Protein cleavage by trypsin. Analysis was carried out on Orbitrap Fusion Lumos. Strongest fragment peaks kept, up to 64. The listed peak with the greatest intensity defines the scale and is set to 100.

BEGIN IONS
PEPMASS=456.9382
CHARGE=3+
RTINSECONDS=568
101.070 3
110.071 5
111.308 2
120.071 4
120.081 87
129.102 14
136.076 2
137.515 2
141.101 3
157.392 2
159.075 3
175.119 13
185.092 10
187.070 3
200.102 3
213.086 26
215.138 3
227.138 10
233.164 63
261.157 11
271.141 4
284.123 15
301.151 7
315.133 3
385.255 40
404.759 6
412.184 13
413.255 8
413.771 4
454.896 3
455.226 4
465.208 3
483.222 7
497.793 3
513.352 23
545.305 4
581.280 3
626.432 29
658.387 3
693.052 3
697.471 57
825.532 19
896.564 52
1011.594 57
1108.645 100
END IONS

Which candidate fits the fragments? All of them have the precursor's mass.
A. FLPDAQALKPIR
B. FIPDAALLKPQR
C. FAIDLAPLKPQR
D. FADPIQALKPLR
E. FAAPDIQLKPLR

The answer is A, FLPDAQALKPIR.

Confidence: 0.99
Marked peaks: 101.07 -> immonium Q | 120.08 -> immonium F | 159.08 -> internal-DA-CO | 175.12 -> y1 | 185.09 -> internal-PD-CO | 187.07 -> internal-DA | 200.10 -> internal-AQ | 213.09 -> internal-PD | 233.16 -> a2 | 261.16 -> b2 | 271.14 -> internal-AQA | 284.12 -> internal-PDA | 385.26 -> y3 | 404.76 -> y7-NH3 2+ | 412.18 -> internal-PDAQ | 455.23 -> b4-H2O | 483.22 -> internal-PDAQA | 513.35 -> y4 | 626.43 -> y5 | 697.47 -> y6 | 825.53 -> y7 | 896.56 -> y8 | 1011.59 -> y9 | 1108.65 -> y10